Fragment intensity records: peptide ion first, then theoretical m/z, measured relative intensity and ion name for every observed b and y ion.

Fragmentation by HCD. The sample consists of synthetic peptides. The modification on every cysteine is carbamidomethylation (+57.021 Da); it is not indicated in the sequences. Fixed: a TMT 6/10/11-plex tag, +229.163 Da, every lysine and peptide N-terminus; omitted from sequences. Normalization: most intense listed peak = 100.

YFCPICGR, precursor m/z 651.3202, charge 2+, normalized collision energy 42
MZ=700.333 | int=100 | label=b3+ / MZ=393.234 | int=73 | label=b1+ / MZ=540.302 | int=65 | label=b2+ / MZ=175.119 | int=49 | label=y1+ /
MZ=602.308 | int=48 | label=y5+ / MZ=909.407 | int=33 | label=y7+ / MZ=232.140 | int=24 | label=y2+ / MZ=392.171 | int=19 | label=y3+ /
MZ=762.339 | int=16 | label=y6+ / MZ=797.385 | int=8 | label=b4+ / MZ=505.255 | int=4 | label=y4+ / MZ=301.658 | int=2 | label=y5++

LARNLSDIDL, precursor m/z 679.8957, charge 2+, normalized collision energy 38
MZ=500.293 | int=100 | label=b7++ / MZ=614.348 | int=40 | label=b9++ / MZ=247.129 | int=7 | label=y2+ / MZ=556.835 | int=6 | label=b8++ /
MZ=999.578 | int=6 | label=b7+ / MZ=442.779 | int=4 | label=b6++ / MZ=132.102 | int=3 | label=y1+ / MZ=343.254 | int=3 | label=b1+ /
MZ=399.263 | int=2 | label=b5++ / MZ=414.291 | int=2 | label=b2+ / MZ=1016.537 | int=2 | label=y9+ / MZ=570.393 | int=1 | label=b3+

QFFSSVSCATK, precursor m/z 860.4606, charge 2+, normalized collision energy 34
MZ=358.229 | int=100 | label=b1+ / MZ=376.276 | int=56 | label=y1+ / MZ=505.297 | int=53 | label=b2+ / MZ=795.423 | int=49 | label=y5+ /
MZ=477.323 | int=39 | label=y2+ / MZ=652.366 | int=32 | label=b3+ / MZ=826.430 | int=29 | label=b5+ / MZ=548.361 | int=26 | label=y3+ /
MZ=739.398 | int=26 | label=b4+ / MZ=1068.556 | int=22 | label=y8+ / MZ=1362.693 | int=19 | label=y10+ / MZ=708.391 | int=18 | label=y4+ /
MZ=925.498 | int=18 | label=b6+ / MZ=981.524 | int=17 | label=y7+ / MZ=1215.624 | int=16 | label=y9+ / MZ=894.492 | int=15 | label=y6+ /
MZ=1012.530 | int=10 | label=b7+ / MZ=1172.561 | int=4 | label=b8+ / MZ=1243.598 | int=4 | label=b9+

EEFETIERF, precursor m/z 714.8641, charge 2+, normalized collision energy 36
MZ=865.414 | int=100 | label=b5+ / MZ=764.366 | int=79 | label=b4+ / MZ=488.255 | int=41 | label=b2+ / MZ=1107.541 | int=34 | label=b7+ /
MZ=1070.515 | int=32 | label=y8+ / MZ=322.187 | int=31 | label=y2+ / MZ=635.324 | int=30 | label=b3+ / MZ=941.473 | int=30 | label=y7+ /
MZ=978.498 | int=30 | label=b6+ / MZ=665.362 | int=29 | label=y5+ / MZ=359.213 | int=27 | label=b1+ / MZ=632.325 | int=25 | label=b8++ /
MZ=794.404 | int=19 | label=y6+ / MZ=166.086 | int=9 | label=y1+ / MZ=451.230 | int=7 | label=y3+ / MZ=564.314 | int=4 | label=y4+

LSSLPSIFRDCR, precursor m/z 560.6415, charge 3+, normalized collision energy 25
MZ=673.388 | int=100 | label=b10++ / MZ=335.150 | int=66 | label=y2+ / MZ=630.402 | int=7 | label=b4+ / MZ=175.119 | int=3 | label=y1+ /
MZ=517.318 | int=3 | label=b3+ / MZ=669.335 | int=3 | label=y11++ / MZ=343.254 | int=2 | label=b1+ / MZ=615.874 | int=2 | label=b9++ /
MZ=753.403 | int=2 | label=b11++ / MZ=814.487 | int=2 | label=b6+ / MZ=450.177 | int=1 | label=y3+

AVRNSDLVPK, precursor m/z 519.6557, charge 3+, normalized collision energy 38
MZ=473.328 | int=100 | label=y2+ / MZ=436.743 | int=99 | label=b6++ / MZ=493.285 | int=20 | label=b7++ / MZ=542.819 | int=19 | label=b8++ /
MZ=376.276 | int=15 | label=y1+ / MZ=237.168 | int=13 | label=y2++ / MZ=685.481 | int=11 | label=y4+ / MZ=400.758 | int=10 | label=y5++ /
MZ=872.479 | int=8 | label=b6+ / MZ=1084.631 | int=8 | label=b8+ / MZ=572.397 | int=7 | label=y3+ / MZ=985.563 | int=7 | label=b7+ /
MZ=278.692 | int=6 | label=b3++ / MZ=400.276 | int=4 | label=b2+ / MZ=335.714 | int=3 | label=b4++ / MZ=379.230 | int=2 | label=b5++ /
MZ=591.346 | int=2 | label=b9++ / MZ=301.207 | int=1 | label=b1+ / MZ=628.880 | int=1 | label=y9++

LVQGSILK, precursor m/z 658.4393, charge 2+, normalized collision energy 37
MZ=343.254 | int=100 | label=b1+ / MZ=376.276 | int=64 | label=y1+ / MZ=442.323 | int=51 | label=b2+ / MZ=489.360 | int=32 | label=y2+ /
MZ=746.497 | int=23 | label=y5+ / MZ=570.381 | int=22 | label=b3+ / MZ=714.435 | int=16 | label=b5+ / MZ=874.556 | int=13 | label=y6+ /
MZ=827.519 | int=10 | label=b6+ / MZ=973.624 | int=10 | label=y7+ / MZ=602.444 | int=9 | label=y3+ / MZ=627.403 | int=8 | label=b4+ /
MZ=689.476 | int=8 | label=y4+ / MZ=940.603 | int=5 | label=b7+

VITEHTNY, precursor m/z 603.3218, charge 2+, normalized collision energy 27
MZ=672.413 | int=100 | label=b4+ / MZ=455.763 | int=75 | label=b6++ / MZ=512.785 | int=68 | label=b7++ / MZ=405.240 | int=67 | label=b5++ /
MZ=809.472 | int=45 | label=b5+ / MZ=543.370 | int=13 | label=b3+ / MZ=910.520 | int=12 | label=b6+ / MZ=296.124 | int=11 | label=y2+ /
MZ=397.172 | int=11 | label=y3+ / MZ=442.323 | int=9 | label=b2+ / MZ=534.231 | int=8 | label=y4+ / MZ=329.239 | int=7 | label=b1+ /
MZ=182.081 | int=4 | label=y1+ / MZ=877.405 | int=3 | label=y7+

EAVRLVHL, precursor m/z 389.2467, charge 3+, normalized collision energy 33
MZ=449.290 | int=100 | label=b6++ / MZ=343.213 | int=61 | label=b4++ / MZ=517.819 | int=54 | label=b7++ / MZ=399.755 | int=45 | label=b5++ /
MZ=132.102 | int=24 | label=y1+ / MZ=430.250 | int=14 | label=b2+ / MZ=269.161 | int=12 | label=y2+ / MZ=359.213 | int=9 | label=b1+ /
MZ=529.318 | int=6 | label=b3+ / MZ=897.572 | int=6 | label=b6+ / MZ=368.229 | int=3 | label=y3+ / MZ=481.313 | int=3 | label=y4+ /
MZ=798.503 | int=2 | label=b5+ / MZ=807.520 | int=2 | label=y7+ / MZ=241.160 | int=1 | label=y4++ / MZ=319.211 | int=1 | label=y5++ /
MZ=685.419 | int=1 | label=b4+

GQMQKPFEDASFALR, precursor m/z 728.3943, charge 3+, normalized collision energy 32
MZ=760.403 | int=100 | label=b9++ / MZ=516.307 | int=92 | label=b5++ / MZ=664.378 | int=63 | label=y6+ / MZ=948.490 | int=48 | label=b13++ /
MZ=948.996 | int=43 | label=y14++ / MZ=1152.568 | int=41 | label=y10+ / MZ=175.119 | int=40 | label=y1+ / MZ=839.437 | int=29 | label=b11++ /
MZ=1005.032 | int=26 | label=b14++ / MZ=912.971 | int=24 | label=b12++ / MZ=702.889 | int=21 | label=b8++ / MZ=755.417 | int=15 | label=y11++ /
MZ=795.921 | int=14 | label=b10++ / MZ=779.405 | int=13 | label=y7+ / MZ=674.349 | int=11 | label=b4+ / MZ=415.250 | int=10 | label=b2+ /
MZ=638.368 | int=9 | label=b7++ / MZ=884.966 | int=9 | label=y13++ / MZ=908.447 | int=8 | label=y8+ / MZ=819.446 | int=7 | label=y12++ /
MZ=546.291 | int=6 | label=b3+ / MZ=287.192 | int=5 | label=b1+ / MZ=593.341 | int=4 | label=y5+ / MZ=1031.607 | int=4 | label=b5+ /
MZ=1055.516 | int=4 | label=y9+ / MZ=288.203 | int=3 | label=y2+ / MZ=359.240 | int=3 | label=y3+ / MZ=506.309 | int=3 | label=y4+ /
MZ=564.834 | int=3 | label=b6++ / MZ=576.788 | int=3 | label=y10++

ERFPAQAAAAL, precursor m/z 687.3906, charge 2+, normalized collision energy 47
MZ=479.769 | int=100 | label=b6++ / MZ=515.288 | int=40 | label=b7++ / MZ=132.102 | int=21 | label=y1+ / MZ=415.740 | int=17 | label=b5++ /
MZ=550.806 | int=16 | label=b8++ / MZ=203.139 | int=13 | label=y2+ / MZ=830.472 | int=11 | label=b5+ / MZ=359.213 | int=9 | label=b1+ /
MZ=958.531 | int=9 | label=b6+ / MZ=416.250 | int=5 | label=y5+ / MZ=662.382 | int=3 | label=b3+ / MZ=1029.568 | int=3 | label=b7+ /
MZ=586.325 | int=2 | label=b9++ / MZ=1100.605 | int=2 | label=b8+ / MZ=759.435 | int=1 | label=b4+